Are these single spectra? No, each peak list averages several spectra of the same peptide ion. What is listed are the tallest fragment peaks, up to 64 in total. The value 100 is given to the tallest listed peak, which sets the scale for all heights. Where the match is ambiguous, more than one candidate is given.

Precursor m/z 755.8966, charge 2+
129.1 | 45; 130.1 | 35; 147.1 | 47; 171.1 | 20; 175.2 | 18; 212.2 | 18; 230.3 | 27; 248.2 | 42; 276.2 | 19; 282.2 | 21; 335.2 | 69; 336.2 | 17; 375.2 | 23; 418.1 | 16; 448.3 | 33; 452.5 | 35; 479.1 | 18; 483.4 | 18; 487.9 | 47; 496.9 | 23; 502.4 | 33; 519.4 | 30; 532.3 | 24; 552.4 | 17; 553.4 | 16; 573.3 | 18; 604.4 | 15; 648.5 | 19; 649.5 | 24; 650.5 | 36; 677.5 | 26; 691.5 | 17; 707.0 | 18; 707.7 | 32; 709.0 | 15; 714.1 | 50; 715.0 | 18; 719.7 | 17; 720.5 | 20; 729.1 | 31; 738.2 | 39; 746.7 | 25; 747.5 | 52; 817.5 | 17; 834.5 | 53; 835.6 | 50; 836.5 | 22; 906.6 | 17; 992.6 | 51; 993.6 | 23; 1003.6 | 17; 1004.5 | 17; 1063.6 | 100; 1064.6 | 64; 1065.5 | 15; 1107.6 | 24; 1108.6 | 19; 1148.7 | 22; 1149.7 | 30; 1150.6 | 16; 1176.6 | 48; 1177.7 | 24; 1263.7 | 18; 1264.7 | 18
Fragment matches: 147.1 y1 +K, 248.2 y2 +T, 335.2 y3 +S, 448.3 y4 +L, 519.4 y5 +A, 677.5 y7 +SA, 604.4 y13²⁺, 648.5 b6, 834.5 b8 +AD, 992.6 b10 +SA, 496.9 b10²⁺, 1063.6 b11 +A, 532.3 b11²⁺, 1176.6 b12 +L, 1263.7 b13 +S, 502.4 y5-NH3, 573.3 y6-NH3, 817.5 b8-NH3, 276.2 a2, 1148.7 a12, 129.1 a1 or y1-H2O, 993.6 b10 M+1, 1064.6 b11 M+1, 1177.7 b12 M+1, 1264.7 b13 M+1
Interpretation: RFTVGSADSAALSTK
Reliability: 0.99
Modifications: none
Theoretical neutral mass: 1509.7787 Da
Bonds covered: 8 of 14

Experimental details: Species sampled: Zea mays. Fragmentation | HCD. Low-resolution MS/MS; allow 0.5 m/z on fragment masses.